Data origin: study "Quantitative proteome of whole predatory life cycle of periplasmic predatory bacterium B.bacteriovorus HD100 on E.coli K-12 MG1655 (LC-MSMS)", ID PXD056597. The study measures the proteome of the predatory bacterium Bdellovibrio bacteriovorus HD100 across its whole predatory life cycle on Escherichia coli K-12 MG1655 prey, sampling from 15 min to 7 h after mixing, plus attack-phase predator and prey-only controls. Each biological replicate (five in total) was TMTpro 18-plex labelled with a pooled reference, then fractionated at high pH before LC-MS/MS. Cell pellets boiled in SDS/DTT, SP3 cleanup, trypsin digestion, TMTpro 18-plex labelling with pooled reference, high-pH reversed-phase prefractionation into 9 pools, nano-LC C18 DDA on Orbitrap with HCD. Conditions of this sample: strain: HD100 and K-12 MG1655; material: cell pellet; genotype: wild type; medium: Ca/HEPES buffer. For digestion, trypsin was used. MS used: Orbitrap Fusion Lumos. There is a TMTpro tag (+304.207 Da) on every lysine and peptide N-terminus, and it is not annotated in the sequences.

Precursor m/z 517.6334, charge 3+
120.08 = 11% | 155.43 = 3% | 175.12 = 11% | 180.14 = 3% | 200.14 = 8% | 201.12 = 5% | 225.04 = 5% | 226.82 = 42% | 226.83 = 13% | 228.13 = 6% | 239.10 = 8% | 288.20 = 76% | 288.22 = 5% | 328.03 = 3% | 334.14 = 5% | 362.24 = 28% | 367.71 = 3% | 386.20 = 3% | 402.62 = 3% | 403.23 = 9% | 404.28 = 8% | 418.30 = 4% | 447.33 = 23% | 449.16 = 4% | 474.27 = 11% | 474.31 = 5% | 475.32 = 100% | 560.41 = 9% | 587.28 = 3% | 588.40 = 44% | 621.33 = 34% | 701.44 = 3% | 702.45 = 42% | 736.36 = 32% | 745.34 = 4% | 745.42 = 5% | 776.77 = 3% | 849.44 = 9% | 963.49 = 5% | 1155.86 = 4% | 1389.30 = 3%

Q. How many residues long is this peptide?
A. 11 residues long.

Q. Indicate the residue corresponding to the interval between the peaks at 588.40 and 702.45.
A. The gap comes to 114.05. The residue that fits is asparagine (N), residue mass 114.04.

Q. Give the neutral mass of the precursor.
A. M = (m/z − 1.00728) × 3 = 1549.878 Da.

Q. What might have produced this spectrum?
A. GLINLDFADIR
Confidence in the match: 0.99

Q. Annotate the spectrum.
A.
  175.12 y1
  288.20 y2
  403.23 y3
  474.27 y4
  621.33 y5
  736.36 y6
  849.44 y7
  963.49 y8
  362.24 b1
  475.32 b2
  588.40 b3
  702.45 b4
  386.20 y3-NH3
  447.33 a2
  560.41 a3
  200.14 IN-CO internal
  228.13 IN internal
  334.14 DFA internal
  449.16 DFAD internal
  120.08 imm. F

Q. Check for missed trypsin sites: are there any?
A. No missed cleavages.

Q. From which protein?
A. Cell division protein FtsZ (ftsZ, Q6MIG9), residues 205 to 215.

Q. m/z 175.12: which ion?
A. That peak, m/z 175.12, is y1: the last residue (R), charge 1+.